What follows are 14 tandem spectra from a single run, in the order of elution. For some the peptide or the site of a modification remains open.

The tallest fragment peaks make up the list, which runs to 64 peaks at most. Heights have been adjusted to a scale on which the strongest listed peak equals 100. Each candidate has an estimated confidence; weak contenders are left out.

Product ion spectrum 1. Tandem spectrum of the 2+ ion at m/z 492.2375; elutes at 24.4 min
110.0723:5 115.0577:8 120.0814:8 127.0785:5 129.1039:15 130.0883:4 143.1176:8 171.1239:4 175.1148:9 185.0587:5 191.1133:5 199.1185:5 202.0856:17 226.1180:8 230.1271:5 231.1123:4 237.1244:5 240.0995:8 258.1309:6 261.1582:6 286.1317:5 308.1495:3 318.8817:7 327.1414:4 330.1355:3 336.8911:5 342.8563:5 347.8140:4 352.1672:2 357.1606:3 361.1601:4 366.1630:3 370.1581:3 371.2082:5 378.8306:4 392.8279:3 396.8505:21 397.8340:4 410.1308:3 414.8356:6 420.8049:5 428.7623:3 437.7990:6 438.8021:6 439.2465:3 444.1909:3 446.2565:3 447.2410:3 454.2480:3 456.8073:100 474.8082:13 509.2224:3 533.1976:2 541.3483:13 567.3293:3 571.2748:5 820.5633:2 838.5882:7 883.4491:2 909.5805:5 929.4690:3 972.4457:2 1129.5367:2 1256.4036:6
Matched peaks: 261.16 -> y2 +NK; 202.09 -> b2 +SN; 129.10 -> y1-H2O; 130.09 -> y1-NH3; 185.06 -> b2-NH3; 120.08 -> imm. F
Proposed sequence: SNMATAFNK
Certainty: 90%
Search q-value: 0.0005

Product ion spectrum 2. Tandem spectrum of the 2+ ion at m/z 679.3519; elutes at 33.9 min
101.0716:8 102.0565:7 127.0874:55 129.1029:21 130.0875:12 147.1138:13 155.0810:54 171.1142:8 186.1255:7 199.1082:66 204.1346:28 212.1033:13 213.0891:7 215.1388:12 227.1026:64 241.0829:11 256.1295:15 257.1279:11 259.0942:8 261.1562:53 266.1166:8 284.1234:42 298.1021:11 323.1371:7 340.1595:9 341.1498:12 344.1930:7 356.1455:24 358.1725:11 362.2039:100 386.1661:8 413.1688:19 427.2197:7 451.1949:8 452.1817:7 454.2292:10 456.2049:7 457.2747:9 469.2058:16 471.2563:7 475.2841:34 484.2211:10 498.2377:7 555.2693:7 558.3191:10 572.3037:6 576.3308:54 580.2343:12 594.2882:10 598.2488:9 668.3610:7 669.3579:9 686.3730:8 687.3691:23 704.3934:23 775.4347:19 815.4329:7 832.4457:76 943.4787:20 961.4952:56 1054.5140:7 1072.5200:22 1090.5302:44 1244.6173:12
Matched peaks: 147.11 -> y1 +K; 204.13 -> y2 +G; 261.16 -> y3 +G; 362.20 -> y4 +T; 475.28 -> y5 +L; 576.33 -> y6 +T; 704.39 -> y7 +Q; 775.43 -> y8 +A; 832.45 -> y9 +G; 961.50 -> y10 +E; 1090.53 -> y11 +E; 594.29 -> y12++ +P; 1244.62 -> y13 +G; 171.11 -> b2 +IG; 129.10 -> y1-H2O; 130.09 -> y1-NH3; 186.13 -> y2-H2O; 344.19 -> y4-H2O; 457.27 -> y5-H2O; 558.32 -> y6-H2O; 686.37 -> y7-H2O; 687.37 -> y7-NH3; 815.43 -> y9-NH3; 943.48 -> y10-H2O; 1072.52 -> y11-H2O; 127.09 -> int. GP-CO; 155.08 -> int. GP; 199.11 -> int. PE-CO; 215.14 -> int. TL; 227.10 -> int. PE; 241.08 -> int. EE-H2O; 259.09 -> int. EE; 284.12 -> int. GPE; 356.15 -> int. PEE; 358.17 -> int. GAQT; 386.17 -> int. EGAQ; 413.17 -> int. GPEE; 101.07 -> imm. Q; 102.06 -> imm. E
Proposed sequence: IGPEEGAQTLTGGK
Certainty: 99%
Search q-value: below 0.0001

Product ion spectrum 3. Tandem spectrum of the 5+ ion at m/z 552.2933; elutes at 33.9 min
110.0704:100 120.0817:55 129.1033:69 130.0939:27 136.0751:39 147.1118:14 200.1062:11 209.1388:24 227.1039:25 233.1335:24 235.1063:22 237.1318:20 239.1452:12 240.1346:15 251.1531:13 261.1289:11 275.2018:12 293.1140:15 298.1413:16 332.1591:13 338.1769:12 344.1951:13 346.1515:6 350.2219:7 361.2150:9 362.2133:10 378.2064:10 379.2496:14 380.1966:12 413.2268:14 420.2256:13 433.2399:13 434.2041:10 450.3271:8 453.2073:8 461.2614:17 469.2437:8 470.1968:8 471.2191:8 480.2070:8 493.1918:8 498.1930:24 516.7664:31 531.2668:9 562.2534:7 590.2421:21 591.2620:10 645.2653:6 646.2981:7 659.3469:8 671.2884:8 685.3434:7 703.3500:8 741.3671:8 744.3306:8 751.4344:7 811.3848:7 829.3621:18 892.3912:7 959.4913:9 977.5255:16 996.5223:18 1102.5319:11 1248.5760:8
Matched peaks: 147.11 -> y1 +K; 751.43 -> y6; 251.15 -> y6+++; 977.53 -> y8 +PE; 379.25 -> b3 +KLH; 129.10 -> y1-H2O; 362.21 -> b3-NH3; 420.23 -> b8-NH3++; 298.14 -> int. PEA; 332.16 -> int. PYA; 434.20 -> int. YAAQ; 493.19 -> int. EAYE; 590.24 -> int. PEAYE; 659.35 -> int. PYAAQK; 110.07 -> imm. H; 120.08 -> imm. F; 136.08 -> imm. Y
Proposed sequence: KLHVFSGSEHPYAAQKPEAYEIKK
Certainty: 60%
Competing matches: none of these - 40%

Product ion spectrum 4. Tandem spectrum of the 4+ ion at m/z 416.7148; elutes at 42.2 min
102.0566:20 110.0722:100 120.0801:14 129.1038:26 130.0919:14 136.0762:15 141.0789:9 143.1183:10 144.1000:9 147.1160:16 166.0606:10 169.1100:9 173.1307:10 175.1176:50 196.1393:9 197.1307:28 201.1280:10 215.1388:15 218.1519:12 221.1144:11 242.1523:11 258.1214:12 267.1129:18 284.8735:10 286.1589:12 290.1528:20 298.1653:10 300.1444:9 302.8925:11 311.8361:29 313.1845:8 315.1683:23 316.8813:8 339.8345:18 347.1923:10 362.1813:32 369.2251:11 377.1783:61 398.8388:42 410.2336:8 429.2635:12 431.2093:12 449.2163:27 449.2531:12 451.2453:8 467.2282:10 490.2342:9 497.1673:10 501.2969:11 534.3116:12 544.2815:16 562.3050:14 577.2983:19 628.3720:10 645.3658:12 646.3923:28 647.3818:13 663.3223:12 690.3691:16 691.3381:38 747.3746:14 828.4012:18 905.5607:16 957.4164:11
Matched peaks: 175.12 -> y1 +R; 377.18 -> y3 +SD; 577.30 -> y5 +SL; 690.37 -> y6 +L; 242.15 -> b2 +QL; 544.28 -> b9++; 362.18 -> b3-NH3; 449.22 -> b4-NH3; 562.31 -> b5-NH3; 691.34 -> b6-NH3; 828.40 -> b7-NH3; 467.23 -> int. HSLE; 102.06 -> imm. E; 110.07 -> imm. H
Proposed sequence: QLHSLEHELSLSDR
Certainty: 90%
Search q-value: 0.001

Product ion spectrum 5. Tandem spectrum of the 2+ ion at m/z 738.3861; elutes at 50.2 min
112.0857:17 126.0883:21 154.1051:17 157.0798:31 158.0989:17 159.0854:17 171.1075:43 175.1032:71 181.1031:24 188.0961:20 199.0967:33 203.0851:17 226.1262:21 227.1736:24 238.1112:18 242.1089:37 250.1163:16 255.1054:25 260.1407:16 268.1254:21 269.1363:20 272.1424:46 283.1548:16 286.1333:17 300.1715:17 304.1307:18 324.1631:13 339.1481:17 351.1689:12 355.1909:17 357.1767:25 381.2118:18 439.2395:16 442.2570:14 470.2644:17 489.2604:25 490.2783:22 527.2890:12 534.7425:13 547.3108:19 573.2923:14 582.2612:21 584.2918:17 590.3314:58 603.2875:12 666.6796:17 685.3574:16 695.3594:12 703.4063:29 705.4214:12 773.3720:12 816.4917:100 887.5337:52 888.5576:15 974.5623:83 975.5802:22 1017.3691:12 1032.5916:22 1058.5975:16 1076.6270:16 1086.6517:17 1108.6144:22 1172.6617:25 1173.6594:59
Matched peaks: 590.33 -> y5; 703.41 -> y6 +I; 816.49 -> y7 +L; 887.53 -> y8 +A; 974.56 -> y9 +S; 1172.66 -> y11 +PT; 773.37 -> b8; 573.29 -> y5-NH3; 1058.60 -> y10-NH3; 357.18 -> int. PTSA; 470.26 -> int. PTSAL; 112.09 -> imm. R-NH3
Proposed sequence: SDTPTSALITTVNR
Certainty: 90%
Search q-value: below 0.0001

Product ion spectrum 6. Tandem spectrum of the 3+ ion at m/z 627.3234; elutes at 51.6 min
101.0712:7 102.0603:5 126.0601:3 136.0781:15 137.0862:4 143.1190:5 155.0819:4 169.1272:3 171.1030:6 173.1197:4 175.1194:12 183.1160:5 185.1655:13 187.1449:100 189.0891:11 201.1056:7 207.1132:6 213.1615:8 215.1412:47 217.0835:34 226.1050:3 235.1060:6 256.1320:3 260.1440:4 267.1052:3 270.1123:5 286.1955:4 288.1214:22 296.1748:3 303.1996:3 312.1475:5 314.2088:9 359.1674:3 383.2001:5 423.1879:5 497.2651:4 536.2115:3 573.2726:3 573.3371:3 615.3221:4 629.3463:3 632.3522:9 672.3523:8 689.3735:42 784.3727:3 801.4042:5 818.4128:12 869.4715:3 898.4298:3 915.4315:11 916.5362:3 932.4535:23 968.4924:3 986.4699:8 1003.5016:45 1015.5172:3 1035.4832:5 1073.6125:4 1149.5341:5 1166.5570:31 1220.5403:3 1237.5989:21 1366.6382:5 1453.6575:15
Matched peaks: 175.12 -> y1 +R; 632.35 -> y5; 689.37 -> y6 +G; 818.41 -> y7 +E; 932.45 -> y8 +N; 1003.50 -> y9 +A; 1166.56 -> y10 +Y; 1237.60 -> y11 +A; 1366.64 -> y12 +E; 1453.66 -> y13 +S; 215.14 -> b2 +TL; 314.21 -> b3 +V; 615.32 -> y5-NH3; 672.35 -> y6-NH3; 801.40 -> y7-NH3; 915.43 -> y8-NH3; 986.47 -> y9-NH3; 1149.53 -> y10-NH3; 187.14 -> a2; 155.08 -> int. GP; 207.11 -> int. AY-CO; 235.11 -> int. AY; 260.14 -> int. MK; 136.08 -> imm. Y
Proposed sequence: TLVISEAYANEGPTMKR
Certainty: 99%
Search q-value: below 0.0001

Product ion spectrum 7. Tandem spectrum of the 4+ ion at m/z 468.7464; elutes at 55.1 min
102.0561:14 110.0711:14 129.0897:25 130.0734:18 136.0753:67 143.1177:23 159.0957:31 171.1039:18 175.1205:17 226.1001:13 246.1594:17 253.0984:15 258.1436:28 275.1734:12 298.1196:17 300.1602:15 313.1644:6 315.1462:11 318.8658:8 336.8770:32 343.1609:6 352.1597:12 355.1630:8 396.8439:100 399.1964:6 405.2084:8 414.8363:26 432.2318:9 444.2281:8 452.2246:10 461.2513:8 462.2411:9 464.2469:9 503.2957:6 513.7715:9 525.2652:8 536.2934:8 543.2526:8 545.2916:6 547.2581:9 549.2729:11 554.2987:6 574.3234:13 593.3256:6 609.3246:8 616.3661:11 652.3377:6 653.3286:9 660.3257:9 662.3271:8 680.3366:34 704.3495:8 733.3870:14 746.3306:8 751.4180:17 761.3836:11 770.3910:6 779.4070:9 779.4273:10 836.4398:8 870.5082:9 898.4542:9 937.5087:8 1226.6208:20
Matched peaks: 275.17 -> y2 +QK; 461.25 -> y3 +W; 574.32 -> y4 +L; 300.16 -> b3 +GLE; 680.34 -> b6 +KDH; 779.41 -> b7 +V; 258.14 -> y2-NH3; 444.23 -> y3-NH3; 525.27 -> b5-H2O; 662.33 -> b6-H2O; 761.38 -> b7-H2O; 143.12 -> a2; 464.25 -> parent-H2O++++; 352.16 -> int. DHV; 102.06 -> imm. E; 110.07 -> imm. H; 136.08 -> imm. Y
Proposed sequence: GLEKDHVINEYLWQK
Certainty: 90%
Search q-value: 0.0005

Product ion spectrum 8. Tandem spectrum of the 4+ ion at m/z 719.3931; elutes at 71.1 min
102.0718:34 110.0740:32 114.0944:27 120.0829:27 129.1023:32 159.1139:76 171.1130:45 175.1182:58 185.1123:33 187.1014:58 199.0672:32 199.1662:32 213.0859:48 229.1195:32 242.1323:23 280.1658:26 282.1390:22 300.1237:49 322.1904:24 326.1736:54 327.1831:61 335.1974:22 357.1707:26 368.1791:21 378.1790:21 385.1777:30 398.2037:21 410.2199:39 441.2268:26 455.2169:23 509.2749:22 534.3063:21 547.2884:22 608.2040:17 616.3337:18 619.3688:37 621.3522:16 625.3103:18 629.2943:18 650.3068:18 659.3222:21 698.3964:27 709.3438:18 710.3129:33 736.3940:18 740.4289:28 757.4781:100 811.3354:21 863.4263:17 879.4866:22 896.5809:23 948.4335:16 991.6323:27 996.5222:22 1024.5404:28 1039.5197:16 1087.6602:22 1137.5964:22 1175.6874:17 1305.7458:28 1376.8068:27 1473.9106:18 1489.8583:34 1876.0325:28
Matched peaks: 175.12 -> y1 +R; 322.19 -> y2 +F; 757.48 -> y6; 1305.75 -> y11; 1376.81 -> y12 +A; 1489.86 -> y13 +L; 1876.03 -> y17; 879.49 -> y16-NH3++; 159.11 -> a2; 110.07 -> imm. H; 120.08 -> imm. F
Proposed sequence: SVATSPDLIDTGEVLAGTPHRPPKLFR
Certainty: 90%
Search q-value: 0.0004

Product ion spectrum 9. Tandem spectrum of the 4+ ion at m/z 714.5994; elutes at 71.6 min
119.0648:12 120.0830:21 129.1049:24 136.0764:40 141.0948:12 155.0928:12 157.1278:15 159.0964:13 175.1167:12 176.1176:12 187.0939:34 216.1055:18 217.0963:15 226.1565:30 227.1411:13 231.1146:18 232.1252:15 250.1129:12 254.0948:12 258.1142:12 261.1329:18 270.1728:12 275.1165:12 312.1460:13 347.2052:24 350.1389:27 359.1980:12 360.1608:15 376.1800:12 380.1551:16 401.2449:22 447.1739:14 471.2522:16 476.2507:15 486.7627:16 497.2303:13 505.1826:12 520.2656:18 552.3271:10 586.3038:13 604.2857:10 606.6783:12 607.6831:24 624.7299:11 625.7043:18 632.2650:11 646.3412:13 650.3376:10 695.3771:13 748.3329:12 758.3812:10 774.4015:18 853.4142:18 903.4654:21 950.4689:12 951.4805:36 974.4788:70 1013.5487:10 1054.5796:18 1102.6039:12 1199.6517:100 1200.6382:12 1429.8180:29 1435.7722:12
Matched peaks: 175.12 -> y1 +R; 347.21 -> y3 +TA; 476.25 -> y4 +E; 646.34 -> y6 +AV; 774.40 -> y7 +Q; 903.47 -> y8 +E; 974.48 -> y9 +A; 1102.60 -> y10 +K; 1199.65 -> y11 +P; 350.14 -> int. YDA; 136.08 -> imm. Y
Proposed sequence: VSETYDALSQAAGEYAPKAEQAVETAR
Certainty: 90%
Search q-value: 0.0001

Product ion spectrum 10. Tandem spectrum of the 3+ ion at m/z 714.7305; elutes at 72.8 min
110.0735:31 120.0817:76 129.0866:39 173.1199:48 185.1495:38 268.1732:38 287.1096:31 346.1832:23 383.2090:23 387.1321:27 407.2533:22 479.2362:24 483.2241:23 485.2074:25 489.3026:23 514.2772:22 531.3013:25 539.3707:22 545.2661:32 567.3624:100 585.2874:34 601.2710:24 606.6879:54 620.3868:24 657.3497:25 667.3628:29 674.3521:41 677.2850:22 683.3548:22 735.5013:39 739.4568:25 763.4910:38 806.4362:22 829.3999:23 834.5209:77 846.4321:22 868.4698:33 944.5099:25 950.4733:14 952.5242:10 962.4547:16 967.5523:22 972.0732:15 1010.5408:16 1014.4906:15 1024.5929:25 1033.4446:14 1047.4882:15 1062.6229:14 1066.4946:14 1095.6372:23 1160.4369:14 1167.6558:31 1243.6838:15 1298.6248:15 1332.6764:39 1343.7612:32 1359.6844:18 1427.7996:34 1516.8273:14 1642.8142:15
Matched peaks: 567.36 -> b5; 763.49 -> b7 +PV; 834.52 -> b8 +A; 1167.66 -> b11 +FAD; 129.09 -> y2-NH3++; 539.37 -> a5; 120.08 -> imm. F
Proposed sequence: SLRPLPVAFADLSEDTRVR
Certainty: 90%
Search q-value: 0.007

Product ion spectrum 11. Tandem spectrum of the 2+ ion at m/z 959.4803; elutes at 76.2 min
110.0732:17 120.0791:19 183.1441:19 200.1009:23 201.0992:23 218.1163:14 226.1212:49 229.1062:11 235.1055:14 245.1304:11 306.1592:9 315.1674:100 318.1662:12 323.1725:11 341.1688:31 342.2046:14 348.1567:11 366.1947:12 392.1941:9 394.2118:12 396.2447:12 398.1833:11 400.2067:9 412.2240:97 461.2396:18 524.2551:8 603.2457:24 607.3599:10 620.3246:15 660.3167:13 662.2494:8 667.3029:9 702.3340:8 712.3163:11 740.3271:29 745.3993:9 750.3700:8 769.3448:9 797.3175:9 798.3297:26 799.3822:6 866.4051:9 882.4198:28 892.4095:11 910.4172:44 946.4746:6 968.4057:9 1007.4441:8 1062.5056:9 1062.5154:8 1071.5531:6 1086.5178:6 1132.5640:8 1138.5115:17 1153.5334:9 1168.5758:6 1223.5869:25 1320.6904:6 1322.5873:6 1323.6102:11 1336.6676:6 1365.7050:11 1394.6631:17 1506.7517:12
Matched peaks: 218.12 -> y2 +QA; 315.17 -> y3 +P; 412.22 -> y4 +P; 910.42 -> b8; 1138.51 -> b10 +PM; 1506.75 -> b14; 394.21 -> y4-H2O; 892.41 -> b8-H2O; 882.42 -> a8; 323.17 -> int. PPQ; 603.25 -> int. PQDFD; 110.07 -> imm. H
Proposed sequence: LGPQDFDHPMIAALPPQA
Certainty: 90%
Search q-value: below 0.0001

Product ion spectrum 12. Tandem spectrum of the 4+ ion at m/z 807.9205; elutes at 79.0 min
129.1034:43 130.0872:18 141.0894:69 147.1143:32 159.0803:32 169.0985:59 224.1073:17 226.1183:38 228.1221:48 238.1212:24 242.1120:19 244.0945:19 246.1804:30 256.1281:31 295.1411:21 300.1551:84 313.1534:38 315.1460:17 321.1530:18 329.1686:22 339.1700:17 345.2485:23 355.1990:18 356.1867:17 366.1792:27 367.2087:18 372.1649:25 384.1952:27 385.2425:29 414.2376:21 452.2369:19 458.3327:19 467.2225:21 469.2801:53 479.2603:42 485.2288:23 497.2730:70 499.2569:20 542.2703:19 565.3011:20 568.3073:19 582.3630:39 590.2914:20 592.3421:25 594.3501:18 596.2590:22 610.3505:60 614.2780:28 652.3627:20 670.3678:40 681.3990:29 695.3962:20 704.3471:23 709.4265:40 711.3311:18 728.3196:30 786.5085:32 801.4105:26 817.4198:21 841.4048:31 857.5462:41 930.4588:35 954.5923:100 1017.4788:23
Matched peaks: 147.11 -> y1 +K; 246.18 -> y2 +V; 345.25 -> y3 +V; 458.33 -> y4 +L; 786.51 -> y8; 857.55 -> y9 +A; 954.59 -> y10 +P; 300.16 -> b3 +ADL; 670.37 -> b6 +LKE; 801.41 -> b7 +M; 930.46 -> b8 +E; 1017.48 -> b9 +S; 129.10 -> y1-H2O; 130.09 -> y1-NH3; 385.24 -> y8-NH3++; 582.36 -> y12-H2O++; 652.36 -> b6-H2O; 226.12 -> int. PAG; 256.13 -> int. PAS; 497.27 -> int. PAGSAL
Proposed sequence: ADLLKEMESSTGTAPASTGAENLPAGSALLVVK
Certainty: 90%
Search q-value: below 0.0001

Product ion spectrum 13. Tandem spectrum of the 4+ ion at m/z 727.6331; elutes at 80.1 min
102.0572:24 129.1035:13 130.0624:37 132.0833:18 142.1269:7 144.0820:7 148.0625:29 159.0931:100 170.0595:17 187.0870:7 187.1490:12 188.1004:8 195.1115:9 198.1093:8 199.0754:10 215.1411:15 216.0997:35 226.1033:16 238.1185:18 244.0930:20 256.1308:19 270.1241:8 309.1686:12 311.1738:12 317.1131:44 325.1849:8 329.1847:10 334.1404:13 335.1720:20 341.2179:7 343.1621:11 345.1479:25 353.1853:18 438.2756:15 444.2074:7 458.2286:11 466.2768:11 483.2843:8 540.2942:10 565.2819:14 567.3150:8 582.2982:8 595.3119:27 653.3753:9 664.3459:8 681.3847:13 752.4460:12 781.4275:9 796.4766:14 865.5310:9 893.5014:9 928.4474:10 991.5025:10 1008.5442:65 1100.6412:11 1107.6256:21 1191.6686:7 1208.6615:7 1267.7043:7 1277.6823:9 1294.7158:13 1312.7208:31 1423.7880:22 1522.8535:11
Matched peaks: 148.06 -> y1 +E; 334.14 -> y2 +W; 928.45 -> y8; 215.14 -> b2 +IT; 329.18 -> b3 +N; 458.23 -> b4 +E; 311.17 -> b3-H2O; 102.06 -> imm. E; 159.09 -> imm. W
Proposed sequence: ITNEVPDVNRVVLDVTSKPPGTIEWE
Certainty: 60%
Competing matches: none of these - 40%

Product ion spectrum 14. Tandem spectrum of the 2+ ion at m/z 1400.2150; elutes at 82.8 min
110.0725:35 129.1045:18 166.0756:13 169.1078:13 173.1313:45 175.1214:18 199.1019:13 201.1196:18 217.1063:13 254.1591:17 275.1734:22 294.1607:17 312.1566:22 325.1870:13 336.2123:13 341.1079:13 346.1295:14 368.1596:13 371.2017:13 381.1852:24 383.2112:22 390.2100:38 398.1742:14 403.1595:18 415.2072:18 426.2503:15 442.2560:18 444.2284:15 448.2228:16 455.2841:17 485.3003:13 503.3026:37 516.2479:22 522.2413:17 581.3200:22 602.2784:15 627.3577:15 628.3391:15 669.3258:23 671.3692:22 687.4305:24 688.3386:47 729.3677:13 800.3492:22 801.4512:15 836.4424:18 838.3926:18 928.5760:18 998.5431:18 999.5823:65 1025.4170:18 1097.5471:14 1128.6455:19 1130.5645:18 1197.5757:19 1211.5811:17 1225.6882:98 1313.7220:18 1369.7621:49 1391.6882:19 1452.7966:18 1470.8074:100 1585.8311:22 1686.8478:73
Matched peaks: 175.12 -> y1 +R; 390.21 -> y3 +TN; 503.30 -> y4 +L; 687.43 -> y6 +AL; 928.58 -> y8 +QI; 999.58 -> y9 +A; 1128.65 -> y10 +E; 1225.69 -> y11 +P; 1369.76 -> y13 +GS; 1470.81 -> y14 +T; 1585.83 -> y15 +D; 1686.85 -> y16 +T; 201.12 -> b2 +SI; 1452.80 -> y14-H2O; 173.13 -> a2; 1391.69 -> parent-NH3++; 346.13 -> int. ETD; 368.16 -> int. HET; 110.07 -> imm. H
Proposed sequence: SILSEFGLHETDTGSPEAQIALLTNR
Certainty: 90%
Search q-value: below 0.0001

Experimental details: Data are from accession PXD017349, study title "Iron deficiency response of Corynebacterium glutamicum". The sample was obtained from Corynebacterium glutamicum ATCC 13032. Conditions of this sample: strain: ATCC 13032; genotype: wild type; material: cells; medium: glucose minimal medium; time: late exponential phase; treatment: regular iron; dose: 36 µM iron. The proteins had been digested by trypsin. MS used: TripleTOF 6600.